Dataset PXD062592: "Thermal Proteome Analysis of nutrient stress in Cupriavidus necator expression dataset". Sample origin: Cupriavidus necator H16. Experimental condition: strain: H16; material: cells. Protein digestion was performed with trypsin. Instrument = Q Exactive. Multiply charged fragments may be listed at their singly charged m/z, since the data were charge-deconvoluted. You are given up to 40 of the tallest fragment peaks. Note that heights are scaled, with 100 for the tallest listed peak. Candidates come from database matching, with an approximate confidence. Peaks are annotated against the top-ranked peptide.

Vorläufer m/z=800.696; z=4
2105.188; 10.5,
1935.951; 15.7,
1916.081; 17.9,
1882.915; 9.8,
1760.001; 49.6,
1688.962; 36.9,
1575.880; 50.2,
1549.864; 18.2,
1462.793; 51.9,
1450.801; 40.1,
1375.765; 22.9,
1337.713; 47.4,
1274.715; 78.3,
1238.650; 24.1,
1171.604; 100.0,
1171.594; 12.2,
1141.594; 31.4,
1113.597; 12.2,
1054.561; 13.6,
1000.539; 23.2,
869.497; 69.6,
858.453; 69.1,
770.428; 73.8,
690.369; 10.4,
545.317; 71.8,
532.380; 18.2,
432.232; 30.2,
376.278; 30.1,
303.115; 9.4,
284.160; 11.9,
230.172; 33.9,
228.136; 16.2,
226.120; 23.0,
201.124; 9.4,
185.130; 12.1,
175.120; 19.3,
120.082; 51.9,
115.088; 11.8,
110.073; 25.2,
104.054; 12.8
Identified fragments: 376.28 (y1), 532.38 (y2), 1274.72 (y9), 1375.77 (y10), 1462.79 (y11), 1575.88 (y12), 1688.96 (y13), 1760.00 (y14), 1916.08 (y16), 432.23 (b2), 545.32 (b3), 770.43 (b5), 869.50 (b6), 1000.54 (b7), 1171.59 (b9), 185.13 (internal-AI), 201.12 (internal-IS), 226.12 (internal-PQ), 228.14 (internal-QV), 303.12 (internal-MNG), 104.05 (immonium M), 230.17 (tag ion)
Suggested sequence: [TMT6plex]-SDIPQVMNGLGVAIISTPQGLMTDRK[TMT6plex] (99%)
PTMs: a TMT 6/10/11-plex tag on the N-terminus and a TMT 6/10/11-plex tag on K26 | Bonds covered: 15 of 25 | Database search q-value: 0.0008 | Protein match: Small ribosomal subunit protein uS8 (rpsH, Q0K633) | Order not shown by the fragments: S1-D2, P4-Q5, N8-G9, G11-V12, P18-D24